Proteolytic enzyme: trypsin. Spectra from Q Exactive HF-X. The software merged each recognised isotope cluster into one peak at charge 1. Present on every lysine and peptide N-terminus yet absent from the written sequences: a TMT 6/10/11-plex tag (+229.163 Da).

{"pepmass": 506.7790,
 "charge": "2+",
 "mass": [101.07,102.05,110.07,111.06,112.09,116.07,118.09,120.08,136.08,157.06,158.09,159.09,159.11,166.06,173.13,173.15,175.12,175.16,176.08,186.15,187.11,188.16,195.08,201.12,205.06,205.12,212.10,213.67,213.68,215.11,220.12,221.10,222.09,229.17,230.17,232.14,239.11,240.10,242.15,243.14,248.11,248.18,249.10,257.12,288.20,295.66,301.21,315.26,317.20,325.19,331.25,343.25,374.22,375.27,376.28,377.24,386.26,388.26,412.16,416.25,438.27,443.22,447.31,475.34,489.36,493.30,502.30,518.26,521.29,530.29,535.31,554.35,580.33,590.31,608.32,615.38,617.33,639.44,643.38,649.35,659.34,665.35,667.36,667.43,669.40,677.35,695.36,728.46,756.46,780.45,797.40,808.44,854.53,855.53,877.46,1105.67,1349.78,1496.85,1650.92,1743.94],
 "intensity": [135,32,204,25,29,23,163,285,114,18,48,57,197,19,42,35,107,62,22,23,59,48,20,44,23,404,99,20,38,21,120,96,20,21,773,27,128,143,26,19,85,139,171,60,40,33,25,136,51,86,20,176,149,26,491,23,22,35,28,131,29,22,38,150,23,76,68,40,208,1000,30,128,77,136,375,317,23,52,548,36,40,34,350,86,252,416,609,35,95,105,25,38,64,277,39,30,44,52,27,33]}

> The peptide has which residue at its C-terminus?
Valine, i.e. V.

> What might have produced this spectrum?
SGFSSISV (high)

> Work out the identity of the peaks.
230.17	cleaved tag
695.36	b5+
677.35	b5-H2O+
205.12	y2+
608.32	b4+
667.36	a5+
120.08	imm. F
521.29	b3+
118.09	y1+
374.22	b2+
590.31	b4-H2O+
780.45	a6+
580.33	a4+
493.30	a3+
187.11	y2-H2O+
317.20	b1+
877.46	b7-H2O+
808.44	b6+

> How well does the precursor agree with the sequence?
Computed m/z 506.7793, giving -0.5 ppm error.